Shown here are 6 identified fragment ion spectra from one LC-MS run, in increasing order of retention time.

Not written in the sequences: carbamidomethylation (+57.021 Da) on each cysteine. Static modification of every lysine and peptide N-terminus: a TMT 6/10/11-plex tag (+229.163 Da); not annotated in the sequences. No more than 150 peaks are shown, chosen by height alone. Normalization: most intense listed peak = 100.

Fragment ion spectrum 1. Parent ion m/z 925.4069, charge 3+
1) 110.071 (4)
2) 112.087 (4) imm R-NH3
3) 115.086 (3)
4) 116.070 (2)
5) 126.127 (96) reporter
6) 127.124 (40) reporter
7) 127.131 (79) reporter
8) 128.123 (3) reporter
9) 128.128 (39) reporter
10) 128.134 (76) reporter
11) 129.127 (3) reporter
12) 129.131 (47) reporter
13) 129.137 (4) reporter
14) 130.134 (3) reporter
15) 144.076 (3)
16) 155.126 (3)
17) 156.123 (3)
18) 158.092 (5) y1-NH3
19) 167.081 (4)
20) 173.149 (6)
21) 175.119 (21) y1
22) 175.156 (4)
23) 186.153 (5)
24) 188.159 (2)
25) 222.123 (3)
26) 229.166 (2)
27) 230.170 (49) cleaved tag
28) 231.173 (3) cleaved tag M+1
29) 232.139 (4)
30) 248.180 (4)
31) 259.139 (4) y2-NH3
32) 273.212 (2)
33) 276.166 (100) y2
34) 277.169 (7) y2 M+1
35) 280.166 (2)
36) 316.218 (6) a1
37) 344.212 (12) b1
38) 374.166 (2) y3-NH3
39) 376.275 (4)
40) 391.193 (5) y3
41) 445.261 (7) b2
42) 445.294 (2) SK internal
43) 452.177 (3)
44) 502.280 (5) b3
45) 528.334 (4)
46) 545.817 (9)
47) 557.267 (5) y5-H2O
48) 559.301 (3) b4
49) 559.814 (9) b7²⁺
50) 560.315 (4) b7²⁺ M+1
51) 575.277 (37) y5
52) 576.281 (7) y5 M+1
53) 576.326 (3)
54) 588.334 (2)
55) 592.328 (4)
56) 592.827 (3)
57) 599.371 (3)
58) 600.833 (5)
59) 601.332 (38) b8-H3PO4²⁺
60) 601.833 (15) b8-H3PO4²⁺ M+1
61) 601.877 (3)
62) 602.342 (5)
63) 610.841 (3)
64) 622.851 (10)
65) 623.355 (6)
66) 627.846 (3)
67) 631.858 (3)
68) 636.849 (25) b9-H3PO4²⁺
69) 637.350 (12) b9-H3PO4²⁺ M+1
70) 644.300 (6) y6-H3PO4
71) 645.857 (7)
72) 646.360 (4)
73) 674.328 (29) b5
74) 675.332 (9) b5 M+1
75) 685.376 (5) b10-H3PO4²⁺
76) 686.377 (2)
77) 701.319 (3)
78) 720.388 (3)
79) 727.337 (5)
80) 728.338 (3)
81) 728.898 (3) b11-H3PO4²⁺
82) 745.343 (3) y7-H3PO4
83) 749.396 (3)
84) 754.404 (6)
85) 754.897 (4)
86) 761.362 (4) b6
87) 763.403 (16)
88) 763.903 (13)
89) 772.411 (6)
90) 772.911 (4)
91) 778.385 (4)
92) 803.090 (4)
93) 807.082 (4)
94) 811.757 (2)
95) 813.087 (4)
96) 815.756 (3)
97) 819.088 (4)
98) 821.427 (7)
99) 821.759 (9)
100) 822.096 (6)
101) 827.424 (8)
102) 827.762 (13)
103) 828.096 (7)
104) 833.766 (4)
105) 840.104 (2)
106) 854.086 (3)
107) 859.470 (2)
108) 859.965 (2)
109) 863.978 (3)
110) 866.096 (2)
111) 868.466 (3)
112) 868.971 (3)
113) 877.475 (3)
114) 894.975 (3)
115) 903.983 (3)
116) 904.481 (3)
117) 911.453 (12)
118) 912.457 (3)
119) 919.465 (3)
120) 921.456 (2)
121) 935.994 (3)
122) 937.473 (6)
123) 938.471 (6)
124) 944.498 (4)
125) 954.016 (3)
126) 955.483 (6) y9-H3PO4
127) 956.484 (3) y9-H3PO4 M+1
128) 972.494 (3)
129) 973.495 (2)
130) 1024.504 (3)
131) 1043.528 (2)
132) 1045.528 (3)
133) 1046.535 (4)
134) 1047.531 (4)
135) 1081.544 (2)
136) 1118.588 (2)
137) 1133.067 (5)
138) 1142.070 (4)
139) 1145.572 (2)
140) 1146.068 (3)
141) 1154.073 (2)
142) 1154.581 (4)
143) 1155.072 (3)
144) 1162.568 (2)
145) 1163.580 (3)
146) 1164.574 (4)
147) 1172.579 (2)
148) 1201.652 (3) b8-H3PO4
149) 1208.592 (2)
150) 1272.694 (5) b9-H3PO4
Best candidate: NTGGDSKT(ph)APSS(ph)PLTS(ph)PSDTR
ID confidence: probable, 90%
Could also be: NTGGDSKT(ph)APS(ph)SPLTS(ph)PSDTR (outside chance, 5%)
PTMs: phosphorylation on T8, phosphorylation on S12 and phosphorylation on S16 | Chemical formula: C99[13C]8H181N28[15N]2O49P3 | Theoretical neutral mass: 2773.2016 Da

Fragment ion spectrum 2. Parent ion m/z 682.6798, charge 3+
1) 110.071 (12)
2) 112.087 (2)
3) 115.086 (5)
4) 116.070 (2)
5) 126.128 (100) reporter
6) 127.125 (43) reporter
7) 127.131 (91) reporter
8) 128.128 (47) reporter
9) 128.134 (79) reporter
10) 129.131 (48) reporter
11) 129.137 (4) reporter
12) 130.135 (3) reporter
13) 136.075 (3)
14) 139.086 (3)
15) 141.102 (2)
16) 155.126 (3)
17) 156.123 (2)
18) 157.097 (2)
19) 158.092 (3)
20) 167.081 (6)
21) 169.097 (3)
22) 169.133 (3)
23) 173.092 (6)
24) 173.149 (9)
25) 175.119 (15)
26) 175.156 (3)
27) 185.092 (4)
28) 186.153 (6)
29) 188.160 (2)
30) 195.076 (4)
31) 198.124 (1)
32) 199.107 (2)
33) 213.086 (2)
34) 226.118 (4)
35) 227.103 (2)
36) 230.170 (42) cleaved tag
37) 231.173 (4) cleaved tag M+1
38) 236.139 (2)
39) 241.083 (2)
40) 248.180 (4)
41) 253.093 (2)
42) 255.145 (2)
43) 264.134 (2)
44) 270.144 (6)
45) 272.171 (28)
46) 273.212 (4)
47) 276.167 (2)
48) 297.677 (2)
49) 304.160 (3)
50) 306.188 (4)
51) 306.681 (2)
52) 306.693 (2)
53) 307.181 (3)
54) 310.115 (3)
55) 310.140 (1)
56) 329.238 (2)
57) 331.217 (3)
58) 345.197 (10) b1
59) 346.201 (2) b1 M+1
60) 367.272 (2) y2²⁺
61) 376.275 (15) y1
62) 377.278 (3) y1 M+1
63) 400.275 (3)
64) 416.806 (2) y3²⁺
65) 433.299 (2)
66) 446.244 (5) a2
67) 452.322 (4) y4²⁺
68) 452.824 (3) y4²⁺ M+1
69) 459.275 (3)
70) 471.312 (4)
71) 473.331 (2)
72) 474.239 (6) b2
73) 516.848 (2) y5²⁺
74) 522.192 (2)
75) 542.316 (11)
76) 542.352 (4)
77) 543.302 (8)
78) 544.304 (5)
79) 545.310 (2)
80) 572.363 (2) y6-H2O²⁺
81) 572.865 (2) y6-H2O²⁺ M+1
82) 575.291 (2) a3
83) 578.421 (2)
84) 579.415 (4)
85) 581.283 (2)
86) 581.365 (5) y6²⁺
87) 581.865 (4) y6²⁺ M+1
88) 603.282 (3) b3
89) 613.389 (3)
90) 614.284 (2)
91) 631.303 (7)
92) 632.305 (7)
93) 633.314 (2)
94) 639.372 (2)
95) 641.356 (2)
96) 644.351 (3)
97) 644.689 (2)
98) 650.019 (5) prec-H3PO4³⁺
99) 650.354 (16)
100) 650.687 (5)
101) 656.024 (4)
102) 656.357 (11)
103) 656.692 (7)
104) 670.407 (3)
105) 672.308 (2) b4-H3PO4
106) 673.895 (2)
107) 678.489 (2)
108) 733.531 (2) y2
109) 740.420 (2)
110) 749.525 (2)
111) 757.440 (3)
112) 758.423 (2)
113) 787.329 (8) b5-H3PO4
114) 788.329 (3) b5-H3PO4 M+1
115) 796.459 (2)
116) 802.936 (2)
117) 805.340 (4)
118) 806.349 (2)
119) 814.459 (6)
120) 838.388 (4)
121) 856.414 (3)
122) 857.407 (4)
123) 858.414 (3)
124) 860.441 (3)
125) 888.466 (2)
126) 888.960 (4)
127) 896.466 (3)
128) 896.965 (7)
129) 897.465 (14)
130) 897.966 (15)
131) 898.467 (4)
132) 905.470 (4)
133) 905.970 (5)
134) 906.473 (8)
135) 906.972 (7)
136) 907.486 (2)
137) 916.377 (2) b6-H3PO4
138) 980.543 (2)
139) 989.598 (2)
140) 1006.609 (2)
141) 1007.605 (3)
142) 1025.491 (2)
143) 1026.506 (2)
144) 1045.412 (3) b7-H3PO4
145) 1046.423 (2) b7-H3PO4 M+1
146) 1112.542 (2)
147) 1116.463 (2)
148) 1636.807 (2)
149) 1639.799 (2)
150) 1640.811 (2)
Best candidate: DEES(ph)DEEAVKK
ID confidence: secure, 99%
PTMs: phosphorylation on S4 | Chemical formula: C75[13C]12H144N16[15N]3O34P | Theoretical neutral mass: 2045.0174 Da

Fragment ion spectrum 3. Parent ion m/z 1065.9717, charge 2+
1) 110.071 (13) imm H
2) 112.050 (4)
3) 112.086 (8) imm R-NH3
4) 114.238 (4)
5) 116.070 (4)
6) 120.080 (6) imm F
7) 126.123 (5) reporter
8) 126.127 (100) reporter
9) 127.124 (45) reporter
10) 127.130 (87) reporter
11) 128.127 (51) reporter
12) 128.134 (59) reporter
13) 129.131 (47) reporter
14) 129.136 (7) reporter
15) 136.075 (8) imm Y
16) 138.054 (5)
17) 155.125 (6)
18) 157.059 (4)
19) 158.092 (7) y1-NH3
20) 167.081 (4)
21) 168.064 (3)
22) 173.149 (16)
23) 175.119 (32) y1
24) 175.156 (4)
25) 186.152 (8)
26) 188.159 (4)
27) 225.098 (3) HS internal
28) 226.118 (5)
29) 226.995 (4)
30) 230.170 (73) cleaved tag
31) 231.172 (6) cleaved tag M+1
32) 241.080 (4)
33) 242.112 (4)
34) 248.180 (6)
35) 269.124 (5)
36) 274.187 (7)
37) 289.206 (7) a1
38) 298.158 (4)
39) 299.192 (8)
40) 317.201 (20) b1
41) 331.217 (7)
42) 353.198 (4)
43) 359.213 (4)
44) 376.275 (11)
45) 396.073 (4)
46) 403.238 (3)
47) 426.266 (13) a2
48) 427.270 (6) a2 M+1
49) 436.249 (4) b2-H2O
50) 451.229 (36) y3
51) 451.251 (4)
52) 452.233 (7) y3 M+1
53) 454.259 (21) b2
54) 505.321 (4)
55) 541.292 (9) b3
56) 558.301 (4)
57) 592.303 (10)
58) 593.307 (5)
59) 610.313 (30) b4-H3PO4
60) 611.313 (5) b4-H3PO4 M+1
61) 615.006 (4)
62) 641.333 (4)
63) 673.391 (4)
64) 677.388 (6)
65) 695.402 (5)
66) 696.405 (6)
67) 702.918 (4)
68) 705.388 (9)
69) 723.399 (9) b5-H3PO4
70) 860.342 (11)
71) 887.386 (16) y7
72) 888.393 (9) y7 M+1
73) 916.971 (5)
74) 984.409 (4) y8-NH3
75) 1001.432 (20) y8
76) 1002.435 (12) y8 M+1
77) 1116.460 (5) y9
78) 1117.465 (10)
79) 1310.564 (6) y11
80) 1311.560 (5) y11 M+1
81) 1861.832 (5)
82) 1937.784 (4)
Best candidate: SHSS(ph)LPPN(deam)NSYADFER
ID confidence: probable, 90%
PTMs: phosphorylation on S4 and deamidation on N8 | Chemical formula: C86[13C]4H133N23[15N]O34P | Theoretical neutral mass: 2129.9258 Da

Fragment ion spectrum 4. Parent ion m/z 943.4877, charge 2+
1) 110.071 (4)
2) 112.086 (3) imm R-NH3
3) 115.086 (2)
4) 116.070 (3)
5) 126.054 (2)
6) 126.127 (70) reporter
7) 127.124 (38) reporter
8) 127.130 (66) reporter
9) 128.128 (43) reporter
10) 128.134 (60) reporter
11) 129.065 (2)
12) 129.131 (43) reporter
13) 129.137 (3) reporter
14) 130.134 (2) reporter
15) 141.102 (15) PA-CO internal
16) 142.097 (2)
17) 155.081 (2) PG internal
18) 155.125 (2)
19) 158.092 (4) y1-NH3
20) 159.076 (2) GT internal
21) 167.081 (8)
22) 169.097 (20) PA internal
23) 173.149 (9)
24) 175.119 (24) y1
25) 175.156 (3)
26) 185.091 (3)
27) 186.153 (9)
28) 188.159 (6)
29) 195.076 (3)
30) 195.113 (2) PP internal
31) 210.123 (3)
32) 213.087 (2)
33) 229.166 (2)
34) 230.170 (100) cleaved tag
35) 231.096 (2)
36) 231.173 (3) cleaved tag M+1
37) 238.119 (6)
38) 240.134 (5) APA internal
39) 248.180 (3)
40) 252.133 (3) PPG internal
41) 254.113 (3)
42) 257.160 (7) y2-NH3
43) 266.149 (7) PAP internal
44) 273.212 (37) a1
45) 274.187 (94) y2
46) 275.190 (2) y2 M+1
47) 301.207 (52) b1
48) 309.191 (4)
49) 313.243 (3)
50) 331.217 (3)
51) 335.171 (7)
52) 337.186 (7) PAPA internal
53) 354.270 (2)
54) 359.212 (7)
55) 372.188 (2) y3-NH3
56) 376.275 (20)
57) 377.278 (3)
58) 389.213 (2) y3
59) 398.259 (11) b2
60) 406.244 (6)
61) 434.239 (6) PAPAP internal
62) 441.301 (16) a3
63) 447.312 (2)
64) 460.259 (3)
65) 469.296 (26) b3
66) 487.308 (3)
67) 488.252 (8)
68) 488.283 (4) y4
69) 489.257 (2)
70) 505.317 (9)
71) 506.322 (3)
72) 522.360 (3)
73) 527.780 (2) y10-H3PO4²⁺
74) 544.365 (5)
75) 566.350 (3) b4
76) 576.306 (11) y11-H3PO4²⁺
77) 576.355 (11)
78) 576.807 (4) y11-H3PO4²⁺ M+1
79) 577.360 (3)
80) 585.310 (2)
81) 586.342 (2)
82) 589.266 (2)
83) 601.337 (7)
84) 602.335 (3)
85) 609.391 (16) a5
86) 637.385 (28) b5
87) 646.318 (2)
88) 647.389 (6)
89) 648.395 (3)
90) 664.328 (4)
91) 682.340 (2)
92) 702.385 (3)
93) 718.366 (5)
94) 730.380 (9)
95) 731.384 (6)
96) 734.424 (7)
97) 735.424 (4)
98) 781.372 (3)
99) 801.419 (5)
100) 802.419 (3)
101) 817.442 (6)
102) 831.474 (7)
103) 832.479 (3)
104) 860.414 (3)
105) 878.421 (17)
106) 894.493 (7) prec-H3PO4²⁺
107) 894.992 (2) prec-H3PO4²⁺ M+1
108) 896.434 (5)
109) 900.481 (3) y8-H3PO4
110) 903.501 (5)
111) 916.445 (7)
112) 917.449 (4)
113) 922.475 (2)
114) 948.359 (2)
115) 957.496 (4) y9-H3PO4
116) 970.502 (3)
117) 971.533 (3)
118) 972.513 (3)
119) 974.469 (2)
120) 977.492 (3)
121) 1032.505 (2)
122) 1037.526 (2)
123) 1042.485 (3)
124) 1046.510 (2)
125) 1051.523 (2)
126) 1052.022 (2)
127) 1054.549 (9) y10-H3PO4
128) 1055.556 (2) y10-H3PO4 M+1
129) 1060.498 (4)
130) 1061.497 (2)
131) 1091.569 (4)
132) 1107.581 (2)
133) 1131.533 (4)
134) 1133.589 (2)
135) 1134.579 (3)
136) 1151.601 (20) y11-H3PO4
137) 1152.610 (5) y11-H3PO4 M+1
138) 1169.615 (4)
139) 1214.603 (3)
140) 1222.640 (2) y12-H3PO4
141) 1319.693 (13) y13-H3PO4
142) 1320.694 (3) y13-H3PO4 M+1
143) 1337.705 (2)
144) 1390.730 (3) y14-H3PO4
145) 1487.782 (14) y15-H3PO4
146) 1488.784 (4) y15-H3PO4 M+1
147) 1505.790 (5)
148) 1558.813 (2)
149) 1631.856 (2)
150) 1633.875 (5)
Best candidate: APAPAPPGTVT(ph)Q(deam)VDVR
ID confidence: probable, 90%
PTMs: phosphorylation on T11 and deamidation on Q12 | Chemical formula: C77[13C]4H134N20[15N]O28P | Theoretical neutral mass: 1884.9549 Da

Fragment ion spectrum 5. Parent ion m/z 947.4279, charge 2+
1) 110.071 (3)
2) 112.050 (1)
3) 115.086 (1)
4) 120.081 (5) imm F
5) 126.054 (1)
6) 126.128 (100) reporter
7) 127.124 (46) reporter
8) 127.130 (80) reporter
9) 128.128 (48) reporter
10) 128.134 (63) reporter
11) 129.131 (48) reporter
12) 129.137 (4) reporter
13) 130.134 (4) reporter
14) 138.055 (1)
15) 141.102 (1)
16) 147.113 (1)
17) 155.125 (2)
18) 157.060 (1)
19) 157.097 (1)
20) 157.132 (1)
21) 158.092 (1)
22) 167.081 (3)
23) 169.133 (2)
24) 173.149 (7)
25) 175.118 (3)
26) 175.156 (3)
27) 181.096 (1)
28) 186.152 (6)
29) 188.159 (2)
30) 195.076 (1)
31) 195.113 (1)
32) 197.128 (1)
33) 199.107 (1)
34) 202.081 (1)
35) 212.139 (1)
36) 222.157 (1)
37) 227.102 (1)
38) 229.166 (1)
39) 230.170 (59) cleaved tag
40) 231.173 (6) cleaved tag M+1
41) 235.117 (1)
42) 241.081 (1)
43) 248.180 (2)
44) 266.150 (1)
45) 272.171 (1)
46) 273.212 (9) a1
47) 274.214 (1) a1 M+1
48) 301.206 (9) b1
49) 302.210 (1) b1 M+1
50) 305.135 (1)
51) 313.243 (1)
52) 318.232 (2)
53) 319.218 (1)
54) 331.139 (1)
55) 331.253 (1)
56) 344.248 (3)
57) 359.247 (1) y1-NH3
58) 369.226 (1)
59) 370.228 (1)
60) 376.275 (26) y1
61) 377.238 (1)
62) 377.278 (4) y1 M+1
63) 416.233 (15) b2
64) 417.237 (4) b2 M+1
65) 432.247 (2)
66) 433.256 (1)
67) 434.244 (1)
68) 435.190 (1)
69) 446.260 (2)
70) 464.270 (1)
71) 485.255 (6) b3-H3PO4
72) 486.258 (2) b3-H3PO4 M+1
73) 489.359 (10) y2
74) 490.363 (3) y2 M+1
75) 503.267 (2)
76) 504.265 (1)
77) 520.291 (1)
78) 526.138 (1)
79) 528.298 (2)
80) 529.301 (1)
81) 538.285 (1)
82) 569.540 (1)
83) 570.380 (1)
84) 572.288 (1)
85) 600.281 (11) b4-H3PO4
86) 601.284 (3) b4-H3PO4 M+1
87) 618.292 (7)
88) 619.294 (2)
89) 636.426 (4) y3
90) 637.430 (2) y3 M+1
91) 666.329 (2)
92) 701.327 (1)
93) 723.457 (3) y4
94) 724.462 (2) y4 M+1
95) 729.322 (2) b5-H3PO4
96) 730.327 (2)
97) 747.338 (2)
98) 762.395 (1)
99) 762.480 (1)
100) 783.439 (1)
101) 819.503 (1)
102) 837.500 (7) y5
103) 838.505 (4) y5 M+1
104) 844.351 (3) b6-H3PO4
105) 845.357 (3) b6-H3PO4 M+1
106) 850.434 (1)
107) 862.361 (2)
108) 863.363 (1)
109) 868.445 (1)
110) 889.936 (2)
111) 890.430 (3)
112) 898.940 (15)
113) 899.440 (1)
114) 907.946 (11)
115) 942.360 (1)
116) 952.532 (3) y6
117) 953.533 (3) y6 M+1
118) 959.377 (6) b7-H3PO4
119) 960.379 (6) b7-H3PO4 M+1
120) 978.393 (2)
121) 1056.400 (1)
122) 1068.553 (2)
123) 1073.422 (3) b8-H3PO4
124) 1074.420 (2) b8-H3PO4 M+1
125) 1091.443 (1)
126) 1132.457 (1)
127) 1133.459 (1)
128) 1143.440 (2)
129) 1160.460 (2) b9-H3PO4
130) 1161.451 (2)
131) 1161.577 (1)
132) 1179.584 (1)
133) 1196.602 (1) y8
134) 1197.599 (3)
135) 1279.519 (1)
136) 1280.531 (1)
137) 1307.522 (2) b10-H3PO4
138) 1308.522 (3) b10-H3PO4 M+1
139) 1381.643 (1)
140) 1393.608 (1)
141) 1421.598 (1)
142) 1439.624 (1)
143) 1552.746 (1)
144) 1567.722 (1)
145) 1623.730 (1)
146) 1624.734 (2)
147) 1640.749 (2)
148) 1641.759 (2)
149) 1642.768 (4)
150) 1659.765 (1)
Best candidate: ADS(ph)DEDDNSFLK
ID confidence: secure, 99%
PTMs: phosphorylation on S3 | Chemical formula: C71[13C]8H123N16[15N]2O33P | Theoretical neutral mass: 1892.8447 Da

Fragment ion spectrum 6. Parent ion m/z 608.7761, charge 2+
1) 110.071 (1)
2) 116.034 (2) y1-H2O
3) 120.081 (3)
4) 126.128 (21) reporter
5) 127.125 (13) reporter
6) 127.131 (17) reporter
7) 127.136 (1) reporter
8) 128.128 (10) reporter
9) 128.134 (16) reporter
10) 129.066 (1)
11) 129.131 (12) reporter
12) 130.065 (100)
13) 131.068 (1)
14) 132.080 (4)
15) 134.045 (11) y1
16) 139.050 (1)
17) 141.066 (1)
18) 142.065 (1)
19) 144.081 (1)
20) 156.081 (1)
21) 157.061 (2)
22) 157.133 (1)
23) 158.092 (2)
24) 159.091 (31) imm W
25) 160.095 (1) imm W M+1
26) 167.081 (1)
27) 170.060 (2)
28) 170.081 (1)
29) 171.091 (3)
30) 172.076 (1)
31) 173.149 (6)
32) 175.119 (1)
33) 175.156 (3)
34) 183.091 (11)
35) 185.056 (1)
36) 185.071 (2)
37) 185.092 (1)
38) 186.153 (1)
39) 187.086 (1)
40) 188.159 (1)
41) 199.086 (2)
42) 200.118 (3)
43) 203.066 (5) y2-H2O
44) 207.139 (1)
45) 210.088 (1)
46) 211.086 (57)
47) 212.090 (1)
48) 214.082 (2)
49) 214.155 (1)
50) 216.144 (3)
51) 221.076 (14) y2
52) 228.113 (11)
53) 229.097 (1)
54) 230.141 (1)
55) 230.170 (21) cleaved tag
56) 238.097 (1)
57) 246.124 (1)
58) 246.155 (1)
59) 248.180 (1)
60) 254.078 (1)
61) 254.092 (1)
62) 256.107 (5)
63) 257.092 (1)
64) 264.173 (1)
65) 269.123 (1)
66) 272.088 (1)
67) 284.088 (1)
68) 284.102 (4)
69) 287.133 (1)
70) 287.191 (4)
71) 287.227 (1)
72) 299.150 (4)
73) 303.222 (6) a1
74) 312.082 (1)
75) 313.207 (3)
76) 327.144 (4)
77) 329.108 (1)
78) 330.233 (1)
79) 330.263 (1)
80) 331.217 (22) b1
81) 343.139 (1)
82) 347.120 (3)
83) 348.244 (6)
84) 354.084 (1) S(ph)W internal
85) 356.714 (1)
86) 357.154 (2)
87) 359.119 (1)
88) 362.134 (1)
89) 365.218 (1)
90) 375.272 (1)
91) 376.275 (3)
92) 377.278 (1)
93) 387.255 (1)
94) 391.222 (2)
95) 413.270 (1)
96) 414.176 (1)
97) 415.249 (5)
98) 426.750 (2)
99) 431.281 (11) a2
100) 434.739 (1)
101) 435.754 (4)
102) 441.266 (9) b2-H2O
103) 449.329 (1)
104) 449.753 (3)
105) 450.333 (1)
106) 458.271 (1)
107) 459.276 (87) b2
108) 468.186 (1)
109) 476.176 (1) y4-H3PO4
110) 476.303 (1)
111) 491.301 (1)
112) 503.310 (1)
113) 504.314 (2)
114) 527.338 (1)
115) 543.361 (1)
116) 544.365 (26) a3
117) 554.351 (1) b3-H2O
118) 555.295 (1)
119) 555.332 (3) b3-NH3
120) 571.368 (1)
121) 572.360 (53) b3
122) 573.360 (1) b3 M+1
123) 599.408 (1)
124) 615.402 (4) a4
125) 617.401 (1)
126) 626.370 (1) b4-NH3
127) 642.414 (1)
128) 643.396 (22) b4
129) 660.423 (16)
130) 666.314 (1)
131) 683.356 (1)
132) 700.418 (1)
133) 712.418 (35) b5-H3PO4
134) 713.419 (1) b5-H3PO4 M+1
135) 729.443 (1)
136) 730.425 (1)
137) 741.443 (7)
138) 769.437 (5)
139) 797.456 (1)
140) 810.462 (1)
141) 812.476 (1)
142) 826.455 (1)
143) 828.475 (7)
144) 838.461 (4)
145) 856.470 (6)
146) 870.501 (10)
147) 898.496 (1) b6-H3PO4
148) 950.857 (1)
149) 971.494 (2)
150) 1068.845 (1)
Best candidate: TQLAS(ph)WSD
ID confidence: secure, 99%
PTMs: phosphorylation on S5 | Chemical formula: C47[13C]4H79N11[15N]O20P | Theoretical neutral mass: 1215.5376 Da

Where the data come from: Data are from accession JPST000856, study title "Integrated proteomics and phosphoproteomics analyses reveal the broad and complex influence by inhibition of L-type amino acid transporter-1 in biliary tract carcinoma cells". Source species: Homo sapiens. Experimental condition: strain: HuCCT1; material: biliary tract cancer cells; extract: IMAC phosphopeptide enrichment. The digest was prepared with trypsin. Which instrument? Q Exactive.